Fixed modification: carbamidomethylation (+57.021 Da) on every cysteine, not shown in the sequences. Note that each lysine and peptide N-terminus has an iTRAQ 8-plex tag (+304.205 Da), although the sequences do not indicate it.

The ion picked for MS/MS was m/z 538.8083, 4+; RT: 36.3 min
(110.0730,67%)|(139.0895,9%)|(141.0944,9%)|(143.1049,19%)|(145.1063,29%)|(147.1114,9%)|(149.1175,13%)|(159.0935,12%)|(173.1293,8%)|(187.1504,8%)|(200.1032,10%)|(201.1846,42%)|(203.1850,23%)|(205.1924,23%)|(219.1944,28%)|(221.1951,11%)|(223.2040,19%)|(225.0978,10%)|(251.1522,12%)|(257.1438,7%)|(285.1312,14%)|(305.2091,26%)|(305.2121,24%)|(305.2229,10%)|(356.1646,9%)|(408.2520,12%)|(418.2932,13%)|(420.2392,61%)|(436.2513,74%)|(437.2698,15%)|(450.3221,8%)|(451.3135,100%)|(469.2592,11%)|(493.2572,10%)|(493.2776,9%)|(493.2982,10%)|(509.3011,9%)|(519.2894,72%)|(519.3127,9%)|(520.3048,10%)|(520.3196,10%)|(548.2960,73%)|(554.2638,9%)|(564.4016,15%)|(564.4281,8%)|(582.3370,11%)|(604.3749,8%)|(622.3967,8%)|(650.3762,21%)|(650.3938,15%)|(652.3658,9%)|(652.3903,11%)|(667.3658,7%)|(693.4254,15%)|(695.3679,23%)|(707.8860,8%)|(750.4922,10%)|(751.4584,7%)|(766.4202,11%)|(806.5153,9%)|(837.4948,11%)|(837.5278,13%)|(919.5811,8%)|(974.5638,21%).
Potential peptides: {"MTIAQSLEHSWIK": "99%"}
PTMs: only the fixed ones
Chemical formula: C83[13C]14H158N24[15N]2O26S
Monoisotopic mass: 2151.1972 Da
Mass error: +3.2 ppm
Bond coverage: 8 of 12
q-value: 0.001
Species: Felis catus
Measured neutral mass: 2151.204 Da
Order not fixed by the main ion series: T2-I3, A4-Q5, S6-E8
Peak identities: 110.0730 -> imm H, 159.0935 -> imm W, 305.2121 -> whole tag, 408.2520 -> a1, 436.2513 -> b1, 451.3135 -> y1, 509.3011 -> a2, 519.2894 -> b2-18, 564.4016 -> y2, 622.3967 -> a3, 650.3762 -> b3, 652.3658 -> y8^2+, 707.8860 -> y9-17^2+, 750.4922 -> y3, 837.5278 -> y4, 974.5638 -> y5

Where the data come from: In terms of species, the sample is from Felis catus. Sample conditions: time: 7 days post-infection. For digestion, trypsin was used. Source instrument: TripleTOF 5600.